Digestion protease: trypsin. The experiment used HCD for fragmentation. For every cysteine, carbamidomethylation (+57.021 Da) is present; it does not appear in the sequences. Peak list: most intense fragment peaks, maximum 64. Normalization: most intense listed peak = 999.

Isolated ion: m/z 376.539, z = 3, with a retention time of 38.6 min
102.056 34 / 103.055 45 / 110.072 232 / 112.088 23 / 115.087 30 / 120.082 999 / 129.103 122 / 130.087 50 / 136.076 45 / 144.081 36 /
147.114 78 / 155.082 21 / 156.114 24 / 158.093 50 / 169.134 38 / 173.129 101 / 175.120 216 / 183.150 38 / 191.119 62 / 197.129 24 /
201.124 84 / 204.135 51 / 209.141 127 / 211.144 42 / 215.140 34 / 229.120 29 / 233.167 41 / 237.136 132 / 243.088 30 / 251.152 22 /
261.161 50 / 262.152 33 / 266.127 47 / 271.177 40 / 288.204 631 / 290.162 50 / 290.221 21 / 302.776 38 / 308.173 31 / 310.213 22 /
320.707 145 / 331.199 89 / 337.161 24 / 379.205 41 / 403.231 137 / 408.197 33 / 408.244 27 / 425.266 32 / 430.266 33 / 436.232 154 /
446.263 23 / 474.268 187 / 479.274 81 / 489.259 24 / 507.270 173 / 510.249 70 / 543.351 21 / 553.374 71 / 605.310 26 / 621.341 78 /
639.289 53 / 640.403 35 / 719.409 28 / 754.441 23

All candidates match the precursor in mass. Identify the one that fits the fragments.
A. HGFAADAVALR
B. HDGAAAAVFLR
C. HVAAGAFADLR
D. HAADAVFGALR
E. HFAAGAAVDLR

C = HVAAGAFADLR.

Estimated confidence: 0.99
Labelled peaks: {"175.120": "y1", "288.204": "y2", "403.231": "y3", "474.268": "y4", "621.341": "y5", "237.136": "b2", "308.173": "b3", "436.232": "b5", "507.270": "b6", "158.093": "y1-NH3", "271.177": "y2-NH3", "290.162": "b3-H2O", "489.259": "b6-H2O", "209.141": "a2", "479.274": "a6", "201.124": "int. DL-CO", "229.120": "int. DL", "110.072": "imm(H)", "112.088": "imm(R-NH3)", "120.082": "imm(F)"}